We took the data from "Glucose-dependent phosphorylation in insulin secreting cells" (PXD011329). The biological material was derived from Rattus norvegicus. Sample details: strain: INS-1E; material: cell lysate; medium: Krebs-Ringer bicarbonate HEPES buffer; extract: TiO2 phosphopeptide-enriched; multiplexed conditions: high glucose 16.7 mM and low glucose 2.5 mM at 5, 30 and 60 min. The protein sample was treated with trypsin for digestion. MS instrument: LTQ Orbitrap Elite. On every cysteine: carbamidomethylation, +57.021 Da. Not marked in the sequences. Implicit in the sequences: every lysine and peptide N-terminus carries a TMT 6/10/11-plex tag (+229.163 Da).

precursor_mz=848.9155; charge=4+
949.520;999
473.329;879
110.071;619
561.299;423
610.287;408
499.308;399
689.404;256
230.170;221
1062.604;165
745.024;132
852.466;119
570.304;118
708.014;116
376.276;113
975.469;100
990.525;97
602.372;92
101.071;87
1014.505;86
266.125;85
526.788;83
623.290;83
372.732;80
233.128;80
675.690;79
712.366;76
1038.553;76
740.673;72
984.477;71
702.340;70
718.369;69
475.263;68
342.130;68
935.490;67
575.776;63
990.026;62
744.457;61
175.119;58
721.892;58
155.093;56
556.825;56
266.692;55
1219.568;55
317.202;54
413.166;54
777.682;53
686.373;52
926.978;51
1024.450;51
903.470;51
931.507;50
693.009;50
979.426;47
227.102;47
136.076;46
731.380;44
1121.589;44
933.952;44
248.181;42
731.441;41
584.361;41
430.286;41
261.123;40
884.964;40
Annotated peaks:
376.276	y1+ +K
473.329	y2+ +P
602.372	y3+ +E
689.404	y4+ +S
852.466	y5+ +Y
949.520	y6+ +P
475.263	y6++
1062.604	y7+ +L
990.026	y16++
1038.553	y17++ +P
317.202	b1+ +S
430.286	b2+ +L
575.776	b8++
777.682	b19+++
584.361	y3-H2O+
931.507	y6-H2O+
499.308	b3-H3PO4+
526.788	b8-H3PO4++
1219.568	b9-H3PO4+
610.287	b9-H3PO4++
933.952	b16-H3PO4++
984.477	b17-H3PO4++
1024.450	b17-H2O++
227.102	internal-PE
233.128	internal-PY-CO
261.123	internal-PY
266.125	internal-HQ
101.071	Imm-Q
110.071	Imm-H
136.076	Imm-Y
230.170	whole tag
990.525	y16++ isotope
Interpretation: SLS(+79.97)PQGRDS(+79.97)PPPEGLGTHQLPYSEPK
Assignment confidence: firm, 99%
Runners-up: -
Elemental formula: C137[13C]8H230N36[15N]2O51P2
Theoretical neutral mass: 3391.6256 Da
Matched intensity: 69%
Bond coverage: 12 of 25
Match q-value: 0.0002
From protein: Family with sequence similarity 83, member H (Fam83h, A0A0G2K8J4)
Protein positions: 1052-1077
Taxon: Rattus norvegicus
Observed mass: 3391.633 Da
Order not fixed by the main ion series: S3-D8, P11-Q19